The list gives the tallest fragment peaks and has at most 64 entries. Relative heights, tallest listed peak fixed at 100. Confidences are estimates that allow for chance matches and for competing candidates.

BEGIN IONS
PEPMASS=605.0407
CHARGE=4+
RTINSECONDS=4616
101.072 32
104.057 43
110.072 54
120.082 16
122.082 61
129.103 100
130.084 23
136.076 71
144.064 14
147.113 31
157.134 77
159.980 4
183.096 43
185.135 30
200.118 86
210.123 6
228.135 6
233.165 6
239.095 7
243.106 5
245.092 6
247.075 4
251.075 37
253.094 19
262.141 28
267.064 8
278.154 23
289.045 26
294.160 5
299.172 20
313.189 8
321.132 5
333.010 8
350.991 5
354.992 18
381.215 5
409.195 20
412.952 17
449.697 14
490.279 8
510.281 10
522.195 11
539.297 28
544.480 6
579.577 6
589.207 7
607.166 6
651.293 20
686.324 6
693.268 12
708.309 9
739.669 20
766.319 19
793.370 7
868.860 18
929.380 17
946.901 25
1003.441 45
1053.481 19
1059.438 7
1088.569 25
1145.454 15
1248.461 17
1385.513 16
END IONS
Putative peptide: LAQVLGVHTIHCSEYDNQMMK
ID confidence: 99%
Other possibilities: none in contention
Modifications: none | Chemical formula: C103H165N29O32S3 | Theoretical neutral mass: 2416.1338 Da | Precursor error: -0.0 ppm | Matched intensity: 47% | Bonds covered: 13 of 20 | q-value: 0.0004 | Neutral mass: 2416.134 Da
Labelled peaks: 147.113 (y1); 278.154 (y2); 409.195 (y3); 651.293 (y5); 766.319 (y6); 929.380 (y7); 1145.454 (y9); 1248.461 (y10); 1385.513 (y11); 693.268 (y11²⁺); 868.860 (y14²⁺); 579.577 (y14³⁺); 946.901 (y16²⁺); 1003.441 (y17²⁺); 313.189 (b3); 129.103 (y1-H2O); 130.084 (y1-NH3); 157.134 (a2); 299.172 (internal-AQV); 110.072 (immonium H); 136.076 (immonium Y)

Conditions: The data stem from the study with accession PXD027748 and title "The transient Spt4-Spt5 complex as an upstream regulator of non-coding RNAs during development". Species of origin: Paramecium tetraurelia. Recorded for this sample: material: whole-cell extract; time: beginning of sexual cycle (meiosis); medium: WGP medium, then starved; extract: anti-FLAG immunoprecipitate. Cleavage enzyme: trypsin. For these measurements the instrument was Q Exactive.